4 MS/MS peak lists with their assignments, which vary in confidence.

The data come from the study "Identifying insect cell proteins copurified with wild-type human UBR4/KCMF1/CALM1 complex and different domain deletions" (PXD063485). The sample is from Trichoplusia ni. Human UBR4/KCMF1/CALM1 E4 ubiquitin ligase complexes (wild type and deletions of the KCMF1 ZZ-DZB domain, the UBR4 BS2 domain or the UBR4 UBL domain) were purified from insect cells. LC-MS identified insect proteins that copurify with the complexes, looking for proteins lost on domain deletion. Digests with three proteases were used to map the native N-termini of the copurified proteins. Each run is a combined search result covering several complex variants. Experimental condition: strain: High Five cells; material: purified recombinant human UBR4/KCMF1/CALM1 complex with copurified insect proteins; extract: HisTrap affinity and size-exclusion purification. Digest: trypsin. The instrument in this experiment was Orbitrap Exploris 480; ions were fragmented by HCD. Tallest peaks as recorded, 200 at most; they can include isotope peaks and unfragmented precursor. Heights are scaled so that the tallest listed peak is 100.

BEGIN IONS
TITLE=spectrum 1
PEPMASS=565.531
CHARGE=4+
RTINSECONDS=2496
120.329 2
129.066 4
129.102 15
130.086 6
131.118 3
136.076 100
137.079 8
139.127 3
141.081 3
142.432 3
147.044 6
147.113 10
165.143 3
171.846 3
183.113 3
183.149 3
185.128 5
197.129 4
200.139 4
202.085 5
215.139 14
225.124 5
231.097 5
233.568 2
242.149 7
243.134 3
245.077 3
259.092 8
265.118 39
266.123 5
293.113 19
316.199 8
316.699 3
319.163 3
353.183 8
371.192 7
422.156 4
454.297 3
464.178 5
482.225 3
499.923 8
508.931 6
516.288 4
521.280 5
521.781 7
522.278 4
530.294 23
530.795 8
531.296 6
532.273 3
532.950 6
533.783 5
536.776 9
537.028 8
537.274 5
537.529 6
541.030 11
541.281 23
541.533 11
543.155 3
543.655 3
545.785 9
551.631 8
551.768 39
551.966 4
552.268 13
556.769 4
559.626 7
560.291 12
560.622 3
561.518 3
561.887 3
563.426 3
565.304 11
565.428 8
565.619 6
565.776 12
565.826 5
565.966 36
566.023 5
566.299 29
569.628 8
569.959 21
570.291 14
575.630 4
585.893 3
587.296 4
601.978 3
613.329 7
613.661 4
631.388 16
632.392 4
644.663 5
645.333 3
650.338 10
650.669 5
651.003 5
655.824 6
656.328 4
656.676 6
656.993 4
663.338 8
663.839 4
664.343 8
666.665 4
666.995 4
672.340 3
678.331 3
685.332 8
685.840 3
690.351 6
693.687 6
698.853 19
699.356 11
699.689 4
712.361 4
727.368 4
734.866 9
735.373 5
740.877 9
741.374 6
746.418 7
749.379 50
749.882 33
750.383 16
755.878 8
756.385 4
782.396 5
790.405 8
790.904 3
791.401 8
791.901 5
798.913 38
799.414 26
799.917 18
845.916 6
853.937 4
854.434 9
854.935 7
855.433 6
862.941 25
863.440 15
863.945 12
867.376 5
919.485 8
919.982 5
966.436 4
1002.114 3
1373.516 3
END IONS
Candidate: YEELQVTAGRH[Carbamidomethyl]GDDLRNTK (possible, 60%) or YEELQVTAGRHGD[Carbamidomethyl]DLRNTK (unlikely, 10%)
Fragment matches under the best match: 136.076 is Y immonium, 749.379 is y13++, 265.118 is a2, 798.913 is y14++, 749.882 is y13++ isotope, 799.414 is y14++ isotope, 862.941 is y15++, 293.113 is b2, 698.853 is y12++, 799.917 is y14++ 2nd isotope, 750.383 is y13++ 2nd isotope, 631.388 is y5, 129.102 is y1-H2O, 863.440 is y15++ isotope, 215.139 is EL-CO internal, 863.945 is y15++ 2nd isotope, 699.356 is y12++ isotope, 147.113 is y1, 854.434 is y15-NH3++, 919.485 is y16++, 790.405 is y14-NH3++, 259.092 is EE internal, 499.923 is y13+++, 353.183 is ELQ-H2O internal, 663.338 is y11++, 316.199 is y5++, 137.079 is Y immonium isotope, 746.418 is y6, 854.935 is y15-NH3++ isotope, 371.192 is ELQ internal, 613.329 is y16+++, 242.149 is LQ internal, 855.433 is y15-NH3++ 2nd isotope, 532.950 is y14+++, 130.086 is y1-NH3, 266.123 is a2 isotope, 919.982 is y16++ isotope, 231.097 is EE-CO internal, 225.124 is EL-H2O internal, 422.156 is b3, 575.630 is y15+++, 632.392 is y5 isotope, 556.769 is y9++, 613.661 is y16+++ isotope, 663.839 is y11++ isotope, 853.937 is y15-H2O++, 129.066 is AG internal, 790.904 is y14-NH3++ isotope, 316.699 is y5++ isotope, 243.134 is EL internal

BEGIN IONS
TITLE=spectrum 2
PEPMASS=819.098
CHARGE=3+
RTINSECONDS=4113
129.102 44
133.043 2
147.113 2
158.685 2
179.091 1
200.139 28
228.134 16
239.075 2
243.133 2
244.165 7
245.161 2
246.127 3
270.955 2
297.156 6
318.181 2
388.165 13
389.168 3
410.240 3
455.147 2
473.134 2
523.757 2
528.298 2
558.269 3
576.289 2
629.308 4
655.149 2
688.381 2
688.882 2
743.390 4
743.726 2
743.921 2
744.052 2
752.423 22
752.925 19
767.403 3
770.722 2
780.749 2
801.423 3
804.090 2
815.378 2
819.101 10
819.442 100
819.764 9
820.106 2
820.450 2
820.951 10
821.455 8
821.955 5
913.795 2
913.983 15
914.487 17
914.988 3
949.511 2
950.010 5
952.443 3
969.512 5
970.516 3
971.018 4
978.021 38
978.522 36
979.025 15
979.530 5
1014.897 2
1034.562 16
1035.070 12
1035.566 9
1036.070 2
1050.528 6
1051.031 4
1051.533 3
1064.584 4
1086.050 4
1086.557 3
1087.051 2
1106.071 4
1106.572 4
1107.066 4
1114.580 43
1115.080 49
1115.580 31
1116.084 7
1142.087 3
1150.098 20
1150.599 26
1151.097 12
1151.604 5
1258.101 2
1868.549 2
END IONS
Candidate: [Carbamidomethyl]-VAC[Carbamidomethyl]IGAWHPSRVSFTVARAGQK (unlikely, 35%)
Fragment matches: 1115.080 is y20++ isotope, 129.102 is a1, 1114.580 is y20++, 978.021 is y18++, 978.522 is y18++ isotope, 1115.580 is y20++ 2nd isotope, 200.139 is a2, 1150.599 is y21++ isotope, 752.423 is y14++, 1150.098 is y21++, 752.925 is y14++ isotope, 914.487 is y16++ isotope, 228.134 is b2, 1034.562 is y19++, 979.025 is y18++ 2nd isotope, 913.983 is y16++, 388.165 is b3, 1151.097 is y21++ 2nd isotope, 1035.070 is y19++ isotope, 819.101 is parent+++, 820.951 is y15++, 1035.566 is y19++ 2nd isotope, 821.455 is y15++ isotope, 1116.084 is y20++ 3rd isotope, 979.530 is y18++ 3rd isotope, 821.955 is y15++ 2nd isotope, 950.010 is y17++ isotope, 969.512 is y18-NH3++, 1151.604 is y21++ 3rd isotope, 629.308 is b6, 1106.071 is y20-NH3++, 1064.584 is y10, 1107.066 is y20-NH3++ 2nd isotope, 743.390 is y20+++, 1106.572 is y20-NH3++ isotope, 914.988 is y16++ 2nd isotope, 952.443 is b8, 389.168 is b3 isotope, 558.269 is b5, 949.511 is y17++, 1036.070 is y19++ 3rd isotope, 133.043 is C(cam) immonium, 815.378 is b7, 743.726 is y20+++ isotope, 147.113 is y1

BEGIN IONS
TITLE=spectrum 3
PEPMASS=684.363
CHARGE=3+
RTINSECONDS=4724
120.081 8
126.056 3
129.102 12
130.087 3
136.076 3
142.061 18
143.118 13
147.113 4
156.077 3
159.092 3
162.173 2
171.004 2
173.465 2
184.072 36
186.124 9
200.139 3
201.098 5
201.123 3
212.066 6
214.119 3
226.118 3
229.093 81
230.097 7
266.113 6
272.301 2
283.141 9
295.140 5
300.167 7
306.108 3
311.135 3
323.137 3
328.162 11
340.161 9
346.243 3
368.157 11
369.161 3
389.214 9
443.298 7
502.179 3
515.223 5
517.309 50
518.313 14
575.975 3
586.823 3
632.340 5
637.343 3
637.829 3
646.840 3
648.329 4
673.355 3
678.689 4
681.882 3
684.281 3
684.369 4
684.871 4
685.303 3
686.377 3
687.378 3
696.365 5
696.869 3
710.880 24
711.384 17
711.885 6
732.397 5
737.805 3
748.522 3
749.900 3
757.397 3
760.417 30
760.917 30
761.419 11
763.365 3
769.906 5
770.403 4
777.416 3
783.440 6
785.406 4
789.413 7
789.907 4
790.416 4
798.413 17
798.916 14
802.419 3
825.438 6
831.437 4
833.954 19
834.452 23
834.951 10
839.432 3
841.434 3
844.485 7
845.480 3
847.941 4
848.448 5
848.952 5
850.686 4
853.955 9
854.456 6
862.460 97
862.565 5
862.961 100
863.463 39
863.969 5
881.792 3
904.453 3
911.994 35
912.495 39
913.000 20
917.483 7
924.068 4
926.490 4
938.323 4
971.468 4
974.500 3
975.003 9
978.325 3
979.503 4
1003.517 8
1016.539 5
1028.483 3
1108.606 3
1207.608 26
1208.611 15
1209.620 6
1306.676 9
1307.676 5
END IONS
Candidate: [Carbamidomethyl]-GNVGFVFTRGDLVDVRDK (unlikely, 30%)
Fragment matches: 862.961 is y15++ isotope, 862.460 is y15++, 229.093 is b2, 517.309 is y4, 863.463 is y15++ 2nd isotope, 912.495 is y16++ isotope, 911.994 is y16++, 760.417 is y13++, 760.917 is y13++ isotope, 710.880 is y12++, 834.452 is y14++ isotope, 913.000 is y16++ 2nd isotope, 833.954 is y14++, 711.384 is y12++ isotope, 518.313 is y4 isotope, 129.102 is y1-H2O, 761.419 is y13++ 2nd isotope, 368.157 is b4-NH3, 328.162 is b3, 834.951 is y14++ 2nd isotope, 853.955 is y15-NH3++, 186.124 is NV-CO internal, 120.081 is F immonium, 300.167 is a3, 230.097 is b2 isotope, 844.485 is y7, 825.438 is y14-NH3++, 711.885 is y12++ 2nd isotope, 854.456 is y15-NH3++ isotope, 212.066 is b2-NH3, 201.098 is a2, 863.969 is y15++ 3rd isotope, 1016.539 is y9, 515.223 is b5-NH3, 632.340 is y5, 678.689 is parent-NH3+++, 147.113 is y1, 586.823 is y10++, 130.087 is y1-NH3, 637.343 is y11++, 214.119 is NV internal, 311.135 is b3-NH3, 369.161 is b4-NH3 isotope

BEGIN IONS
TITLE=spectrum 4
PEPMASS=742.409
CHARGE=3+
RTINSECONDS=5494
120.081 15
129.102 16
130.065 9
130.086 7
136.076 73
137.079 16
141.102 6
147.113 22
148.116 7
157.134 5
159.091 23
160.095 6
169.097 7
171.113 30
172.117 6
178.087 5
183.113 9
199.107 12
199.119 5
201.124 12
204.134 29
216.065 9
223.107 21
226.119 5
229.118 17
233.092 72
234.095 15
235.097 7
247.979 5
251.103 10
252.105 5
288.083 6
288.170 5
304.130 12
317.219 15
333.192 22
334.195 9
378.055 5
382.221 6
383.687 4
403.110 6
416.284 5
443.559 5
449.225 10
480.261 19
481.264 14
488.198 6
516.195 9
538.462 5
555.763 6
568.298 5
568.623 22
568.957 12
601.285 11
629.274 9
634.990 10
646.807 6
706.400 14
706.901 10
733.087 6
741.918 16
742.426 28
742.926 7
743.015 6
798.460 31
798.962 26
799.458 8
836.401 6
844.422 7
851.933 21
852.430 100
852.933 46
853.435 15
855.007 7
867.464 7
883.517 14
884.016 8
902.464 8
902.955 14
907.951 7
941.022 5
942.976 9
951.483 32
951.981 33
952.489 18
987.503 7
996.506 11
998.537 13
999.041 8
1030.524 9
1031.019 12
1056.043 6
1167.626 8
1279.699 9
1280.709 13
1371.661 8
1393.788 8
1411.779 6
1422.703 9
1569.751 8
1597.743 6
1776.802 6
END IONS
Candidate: LDDDGIIAPGIRVSGDDVVIGK as its M+1 isotope (probable, 90%)
Backbone bonds with an ion: 11 of 21 | Source protein: DNA-directed RNA polymerase subunit beta (LOC113493260, A0A7E5VF91) | Taxon: Trichoplusia ni
Fragment matches: 798.460 is y16++, 204.134 is y2, 798.962 is y16++ isotope, 147.113 is y1, 229.118 is b2, 129.102 is y1-H2O, 317.219 is y3, 883.517 is y18++, 706.400 is y14++, 998.537 is y20++, 1031.019 is b21-H2O++ isotope, 201.124 is a2, 601.285 is a6, 706.901 is y14++ isotope, 1030.524 is b21-H2O++, 629.274 is b6, 516.195 is b5, 884.016 is y18++ isotope, 1393.788 is y14-H2O, 999.041 is y20++ isotope, 799.458 is y16++ 2nd isotope, 855.007 is y17++, 130.086 is y1-NH3, 1056.043 is y21++, 403.110 is DDDG internal, 488.198 is a5, 288.083 is DDG internal, 1411.779 is y14, 941.022 is y19++, 416.284 is y4, 226.119 is APG internal